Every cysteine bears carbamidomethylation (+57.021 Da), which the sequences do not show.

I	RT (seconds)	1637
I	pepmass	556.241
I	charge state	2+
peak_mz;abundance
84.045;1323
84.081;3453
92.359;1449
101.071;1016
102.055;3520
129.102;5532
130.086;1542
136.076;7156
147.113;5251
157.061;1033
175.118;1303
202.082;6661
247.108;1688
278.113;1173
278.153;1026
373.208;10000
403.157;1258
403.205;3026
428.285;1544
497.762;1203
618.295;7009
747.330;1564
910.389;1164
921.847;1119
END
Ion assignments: immonium Y at 136.08, y7 at 618.30, b2 at 202.08, immonium E at 102.06, y5 at 403.21, y8 at 747.33, immonium E-H2O at 84.05, y1 at 175.12, y9 at 910.39, immonium Q at 101.07
Peptide call: SNYESQGGGGR
Assignment confidence: 99%
Elemental formula: C43H66N16O19
Calculated mass: 1110.4690 Da
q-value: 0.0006
Protein match: Uncharacterized protein (GLYMA_13G061100, A0A0R0GW88)
Location: 312-322
Protein's organism: Glycine max
Precursor neutral mass: 1110.467 Da
Residues the ladder does not order: S1-N2, S5-Q6

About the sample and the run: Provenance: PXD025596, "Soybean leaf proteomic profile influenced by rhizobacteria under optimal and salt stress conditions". Organism(s): Glycine max. Sample conditions: material: leaf; setting: growth chamber, vermiculite; time: 28 days after planting. Proteolysis was carried out with trypsin. What were the spectra measured on? Q Exactive HF.